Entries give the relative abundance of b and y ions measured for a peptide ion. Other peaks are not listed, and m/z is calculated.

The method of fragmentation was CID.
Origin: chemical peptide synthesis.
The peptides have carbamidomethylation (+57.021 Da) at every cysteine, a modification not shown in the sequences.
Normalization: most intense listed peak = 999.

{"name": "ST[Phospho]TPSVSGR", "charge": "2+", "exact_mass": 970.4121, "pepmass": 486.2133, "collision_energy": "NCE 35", "msms": [[175.119,80,"y1"],[209.624,20,"y4^2"],[232.140,50,"y2"],[269.053,130,"b2"],[301.666,70,"y6^2"],[319.172,430,"y3"],[352.190,120,"y7^2"],[370.101,60,"b3"],[418.241,50,"y4"],[442.697,30,"y8^2"],[467.154,40,"b4"],[505.273,40,"y5"],[554.186,30,"b5"],[602.326,999,"y6"],[653.254,60,"b6"],[703.373,190,"y7"],[797.308,120,"b8"]]}

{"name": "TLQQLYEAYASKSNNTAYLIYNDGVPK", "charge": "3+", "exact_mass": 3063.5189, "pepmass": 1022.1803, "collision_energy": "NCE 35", "msms": [[343.234,20,"y3"],[400.255,30,"y4"],[471.256,20,"b4"],[515.282,20,"y5"],[584.340,30,"b5"],[629.325,60,"y6"],[698.859,10,"b12^2"],[747.404,30,"b6"],[792.389,290,"y7"],[799.396,10,"b14^2"],[856.418,10,"b15^2"],[876.446,20,"b7"],[898.963,70,"y16^2"],[905.473,210,"y8"],[906.942,130,"b16^2"],[942.479,120,"y17^2"],[947.483,50,"b8"],[977.997,80,"y18^2"],[1059.529,40,"y19^2"],[1080.534,160,"b19^2"],[1095.047,30,"y20^2"],[1110.547,50,"b9"],[1137.076,180,"b20^2"],[1159.569,70,"y21^2"],[1181.584,190,"b10"],[1218.608,40,"b21^2"],[1241.100,200,"y22^2"],[1252.657,50,"y11"],[1268.616,30,"b11"],[1275.629,20,"b22^2"],[1297.642,60,"y23^2"],[1333.143,20,"b23^2"],[1353.705,70,"y12"],[1361.653,130,"b24^2"],[1396.711,40,"b12"],[1411.188,999,"b25^2"],[1425.701,50,"y25^2"],[1459.714,10,"b26^2"],[1483.743,20,"b13"],[1597.786,10,"b14"]]}

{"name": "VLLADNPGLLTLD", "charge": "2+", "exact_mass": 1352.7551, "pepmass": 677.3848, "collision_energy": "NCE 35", "msms": [[247.129,143,"y2"],[326.244,71,"b3"],[348.177,321,"y3"],[397.281,36,"b4"],[461.261,500,"y4"],[512.308,214,"b5"],[574.345,107,"y5"],[626.351,606,"b6"],[631.366,107,"y6"],[728.419,820,"y7"],[780.425,71,"b8"],[842.462,178,"y8"],[893.509,642,"b9"],[957.489,71,"y9"],[1006.593,999,"b10"],[1028.526,107,"y10"],[1107.641,392,"b11"]]}

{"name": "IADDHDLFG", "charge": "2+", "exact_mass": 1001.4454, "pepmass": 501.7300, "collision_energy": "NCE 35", "msms": [[185.128,108,"b2"],[223.108,378,"y2"],[390.680,54,"b7^2"],[415.182,54,"b4"],[445.188,54,"y8^2"],[464.214,783,"b8^2"],[552.241,27,"b5"],[667.268,81,"b6"],[703.305,27,"y6"],[780.352,999,"b7"],[818.332,459,"y7"],[889.369,162,"y8"],[927.421,81,"b8"]]}

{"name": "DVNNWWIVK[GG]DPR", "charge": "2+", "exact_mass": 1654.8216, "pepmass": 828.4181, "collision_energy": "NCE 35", "msms": [[272.172,969,"y2"],[387.199,150,"y3"],[443.188,50,"b4"],[514.288,20,"y7^2"],[607.327,10,"y8^2"],[629.268,719,"b5"],[664.349,40,"y9^2"],[721.370,140,"y10^2"],[728.405,649,"y5"],[770.905,60,"y11^2"],[815.347,120,"b6"],[841.489,410,"y6"],[928.431,150,"b7"],[1027.568,789,"y7"],[1213.648,130,"y8"],[1269.637,200,"b9"],[1327.691,30,"y9"],[1384.664,999,"b10"]]}

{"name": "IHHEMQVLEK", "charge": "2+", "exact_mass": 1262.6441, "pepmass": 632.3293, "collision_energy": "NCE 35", "msms": [[251.150,360,"b2"],[276.155,20,"y2"],[324.650,20,"b5^2"],[374.207,20,"y6^2"],[388.209,80,"b3"],[389.239,50,"y3"],[438.728,20,"y7^2"],[488.308,30,"y4"],[494.755,40,"b8^2"],[507.258,430,"y8^2"],[517.252,40,"b4"],[559.277,50,"b9^2"],[575.787,430,"y9^2"],[616.366,30,"y5"],[648.292,20,"b5"],[747.407,110,"y6"],[776.351,30,"b6"],[875.419,60,"b7"],[876.450,260,"y7"],[988.503,60,"b8"],[1013.508,999,"y8"],[1117.546,60,"b9"]]}

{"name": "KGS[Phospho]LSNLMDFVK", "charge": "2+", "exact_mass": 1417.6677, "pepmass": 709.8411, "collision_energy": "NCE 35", "msms": [[246.181,130,"y2"],[353.122,60,"b3"],[376.704,20,"y6^2"],[390.686,40,"b7^2"],[393.250,999,"y3"],[433.726,20,"y7^2"],[456.206,40,"b8^2"],[466.206,40,"b4"],[477.242,30,"y8^2"],[508.277,420,"y4"],[513.720,30,"b9^2"],[553.238,110,"b5"],[587.254,230,"b10^2"],[617.283,70,"y10^2"],[636.788,120,"b11^2"],[639.317,420,"y5"],[645.794,180,"y11^2"],[667.281,270,"b6"],[752.401,280,"y6"],[780.365,200,"b7"],[866.444,370,"y7"],[911.406,240,"b8"],[953.476,679,"y8"],[1026.433,919,"b9"],[1066.560,569,"y9"],[1173.501,290,"b10"],[1233.558,130,"y10"],[1272.569,470,"b11"],[1290.580,180,"y11"]]}

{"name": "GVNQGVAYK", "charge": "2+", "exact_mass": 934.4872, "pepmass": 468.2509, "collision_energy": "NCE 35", "msms": [[147.113,40,"y1"],[157.097,100,"b2"],[271.140,50,"b3"],[310.176,150,"y2"],[381.213,340,"y3"],[390.206,999,"y7^2"],[399.199,100,"b4"],[439.740,20,"y8^2"],[456.220,30,"b5"],[480.282,50,"y4"],[537.303,310,"y5"],[555.289,100,"b6"],[626.326,60,"b7"],[665.362,120,"y6"],[779.405,609,"y7"],[789.389,110,"b8"]]}

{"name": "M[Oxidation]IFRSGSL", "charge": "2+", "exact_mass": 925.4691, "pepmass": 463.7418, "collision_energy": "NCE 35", "msms": [[132.102,11,"y1"],[219.134,99,"y2"],[260.148,11,"y5^2"],[261.127,263,"b2"],[276.155,11,"y3"],[333.682,22,"y6^2"],[354.679,33,"b6^2"],[363.187,77,"y4"],[390.224,22,"y7^2"],[398.195,450,"b7^2"],[408.195,132,"b3"],[519.289,165,"y5"],[564.296,143,"b4"],[651.328,55,"b5"],[666.357,999,"y6"],[708.350,132,"b6"],[779.441,44,"y7"],[795.382,220,"b7"]]}

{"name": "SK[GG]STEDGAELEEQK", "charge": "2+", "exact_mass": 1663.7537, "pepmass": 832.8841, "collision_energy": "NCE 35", "msms": [[275.171,50,"y2"],[330.177,250,"b2"],[404.214,100,"y3"],[417.209,120,"b3"],[518.257,40,"b4"],[533.257,260,"y4"],[646.341,340,"y5"],[647.299,220,"b5"],[695.802,10,"b12^2"],[759.831,20,"b13^2"],[762.326,350,"b6"],[775.383,280,"y6"],[789.368,60,"y13^2"],[819.348,30,"b7"],[846.420,70,"y7"],[890.385,160,"b8"],[903.442,689,"y8"],[1018.469,500,"y9"],[1019.428,320,"b9"],[1132.512,250,"b10"],[1147.511,200,"y10"],[1248.559,350,"y11"],[1261.554,230,"b11"],[1335.591,999,"y12"],[1390.597,160,"b12"],[1518.655,70,"b13"]]}

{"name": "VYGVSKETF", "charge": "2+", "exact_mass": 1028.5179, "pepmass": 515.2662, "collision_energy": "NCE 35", "msms": [[166.086,120,"y1"],[263.139,120,"b2"],[267.134,30,"y2"],[320.160,50,"b3"],[382.203,10,"b7^2"],[384.200,20,"y7^2"],[396.177,20,"y3"],[419.229,110,"b4"],[432.727,220,"b8^2"],[465.732,50,"y8^2"],[506.261,999,"b5"],[611.304,120,"y5"],[634.356,10,"b6"],[710.372,30,"y6"],[763.398,30,"b7"],[767.393,370,"y7"],[864.446,100,"b8"],[930.457,20,"y8"]]}

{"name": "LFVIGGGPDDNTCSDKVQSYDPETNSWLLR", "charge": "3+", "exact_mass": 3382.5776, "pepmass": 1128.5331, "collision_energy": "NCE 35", "msms": [[360.228,60,"b3"],[401.287,10,"y3"],[445.248,20,"y7^2"],[473.312,20,"b4"],[530.334,20,"b5"],[558.296,30,"y9^2"],[587.366,30,"y4"],[644.377,20,"b7"],[674.398,20,"y5"],[788.441,30,"y6"],[804.886,30,"y13^2"],[856.456,20,"b9"],[888.417,30,"b17^2"],[889.489,80,"y7"],[918.468,50,"y15^2"],[952.446,70,"b18^2"],[971.483,130,"b10"],[975.981,20,"y16^2"],[995.962,30,"b19^2"],[1018.532,20,"y8"],[1019.497,60,"y17^2"],[1077.494,50,"b20^2"],[1085.526,30,"b11"],[1099.513,50,"y18^2"],[1115.584,420,"y9"],[1150.037,30,"y19^2"],[1186.574,20,"b12"],[1207.058,120,"y20^2"],[1230.611,160,"y10"],[1248.055,10,"b23^2"],[1298.579,30,"b24^2"],[1346.604,20,"b13"],[1355.600,10,"b25^2"],[1370.611,290,"y23^2"],[1393.675,70,"y11"],[1399.116,70,"b26^2"],[1427.633,400,"y25^2"],[1433.637,20,"b14"],[1456.144,999,"y26^2"],[1480.707,110,"y12"],[1512.686,290,"y27^2"],[1548.663,30,"b15"],[1562.220,100,"y28^2"],[1605.240,30,"b29^2"],[1608.765,50,"y13"],[1676.758,10,"b16"],[1707.834,10,"y14"],[1775.827,20,"b17"]]}

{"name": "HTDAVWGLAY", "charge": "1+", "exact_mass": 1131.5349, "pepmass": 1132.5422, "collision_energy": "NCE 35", "msms": [[425.178,30,"b4"],[524.246,180,"b5"],[609.303,30,"y5"],[710.326,190,"b6"],[767.347,110,"b7"],[779.409,20,"y7"],[880.431,609,"b8"],[951.468,999,"b9"]]}

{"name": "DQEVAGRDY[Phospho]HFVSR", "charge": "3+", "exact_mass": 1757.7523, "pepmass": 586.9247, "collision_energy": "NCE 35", "msms": [[175.119,20,"y1"],[244.093,190,"b2"],[262.151,40,"y2"],[323.177,60,"y5^2"],[361.219,100,"y3"],[373.135,190,"b3"],[378.685,10,"b7^2"],[436.199,10,"b8^2"],[444.692,919,"y6^2"],[472.204,90,"b4"],[502.205,60,"y7^2"],[508.288,220,"y4"],[543.241,769,"b5"],[580.256,210,"y8^2"],[600.262,10,"b6"],[608.767,340,"y9^2"],[626.243,90,"b10^2"],[644.285,919,"y10^2"],[645.347,90,"y5"],[693.819,809,"y11^2"],[699.777,110,"b11^2"],[749.312,769,"b12^2"],[756.363,50,"b7"],[758.341,999,"y12^2"],[792.828,10,"b13^2"],[822.370,10,"y13^2"],[871.390,390,"b8"],[888.376,20,"y6"],[1003.403,10,"y7"],[1114.420,30,"b9"]]}